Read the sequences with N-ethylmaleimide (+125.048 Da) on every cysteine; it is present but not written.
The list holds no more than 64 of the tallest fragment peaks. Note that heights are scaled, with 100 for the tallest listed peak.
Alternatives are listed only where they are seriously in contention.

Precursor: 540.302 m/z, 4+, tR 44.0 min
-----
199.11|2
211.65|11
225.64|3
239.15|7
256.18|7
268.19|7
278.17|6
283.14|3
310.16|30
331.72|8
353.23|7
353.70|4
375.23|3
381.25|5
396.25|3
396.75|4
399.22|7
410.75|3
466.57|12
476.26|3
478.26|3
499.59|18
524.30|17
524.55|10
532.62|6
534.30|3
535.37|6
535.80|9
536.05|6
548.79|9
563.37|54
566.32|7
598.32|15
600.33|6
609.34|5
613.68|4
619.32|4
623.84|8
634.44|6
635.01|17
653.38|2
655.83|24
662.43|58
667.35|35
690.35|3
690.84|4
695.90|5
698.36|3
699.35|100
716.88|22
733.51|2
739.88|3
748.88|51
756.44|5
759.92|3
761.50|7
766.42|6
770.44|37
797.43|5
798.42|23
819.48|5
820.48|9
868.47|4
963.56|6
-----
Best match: VRPPIVVSDVSRPHPM[+15.9949]TVR - 98%
Modified residues: oxidation on M16
Molecular formula: C94H160N30O26S
Monoisotopic mass: 2157.1841 Da
Share of listed intensity explained: 87%
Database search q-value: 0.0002
Precursor neutral mass: 2157.179 Da
Termini: one end was not made by the enzyme
Peak labels: 375.23 y3, 619.32 y5, 310.16 y5++, 548.79 y9++, 598.32 y10++, 399.22 y10+++, 655.83 y11++, 699.35 y12++, 466.57 y12+++, 748.88 y13++, 499.59 y13+++, 798.42 y14++, 532.62 y14+++, 635.01 y17+++, 256.18 b2, 353.23 b3, 225.64 b4++, 563.37 b5, 662.43 b6, 331.72 b6++, 761.50 b7, 381.25 b7++, 963.56 b9, 653.38 b12++, 770.44 b14++, 278.17 y5-CH4SO++, 566.32 y10-CH4SO++, 623.84 y11-CH4SO++, 667.35 y12-CH4SO++, 690.35 y12-H2O++, 690.84 y12-NH3++, 716.88 y13-CH4SO++, 739.88 y13-H2O++, 766.42 y14-CH4SO++, 239.15 b2-NH3, 535.37 a5, 634.44 a6, 733.51 a7, 524.30 precursor-CH4SO++++, 535.80 precursor-H2O++++, 536.05 precursor-NH3++++, 524.55 precursor-CH4SO++++ iso1

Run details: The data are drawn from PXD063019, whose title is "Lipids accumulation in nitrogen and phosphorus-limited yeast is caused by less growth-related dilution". Species listed for the study: Yarrowia lipolytica and Rhodotorula toruloides. Digested with trypsin. Fragmentation = HCD.